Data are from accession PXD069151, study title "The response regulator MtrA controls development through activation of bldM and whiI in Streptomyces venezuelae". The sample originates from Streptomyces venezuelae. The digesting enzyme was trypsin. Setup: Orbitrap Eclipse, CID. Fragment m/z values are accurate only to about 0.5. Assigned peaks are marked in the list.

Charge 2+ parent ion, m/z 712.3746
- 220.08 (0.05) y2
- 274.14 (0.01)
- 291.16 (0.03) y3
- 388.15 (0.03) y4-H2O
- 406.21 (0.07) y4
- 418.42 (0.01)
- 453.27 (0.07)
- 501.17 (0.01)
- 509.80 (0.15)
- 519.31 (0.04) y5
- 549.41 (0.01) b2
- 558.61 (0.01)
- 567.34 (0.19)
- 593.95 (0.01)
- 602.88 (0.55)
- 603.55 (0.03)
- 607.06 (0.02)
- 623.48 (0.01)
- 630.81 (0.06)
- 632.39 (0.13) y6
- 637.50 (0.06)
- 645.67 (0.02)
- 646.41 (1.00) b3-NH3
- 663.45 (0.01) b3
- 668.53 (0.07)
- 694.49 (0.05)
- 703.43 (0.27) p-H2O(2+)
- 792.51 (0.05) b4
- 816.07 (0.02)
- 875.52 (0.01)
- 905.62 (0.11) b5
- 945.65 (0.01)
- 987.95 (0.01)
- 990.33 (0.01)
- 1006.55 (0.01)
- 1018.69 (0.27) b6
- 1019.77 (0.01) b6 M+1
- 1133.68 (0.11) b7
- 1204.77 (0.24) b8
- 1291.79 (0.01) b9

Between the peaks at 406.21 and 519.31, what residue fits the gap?
The gap is 113.10, which matches leucine or isoleucine (L/I), residue mass 113.08.

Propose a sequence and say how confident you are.
[TMTpro]-LMNELLDASN
Probability correct: 0.99
Competing matches: -

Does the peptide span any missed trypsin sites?
Missed cleavages: none.

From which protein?
Small ribosomal subunit protein uS7 (rpsG, A0A5P2DLT9), residues 120 to 129.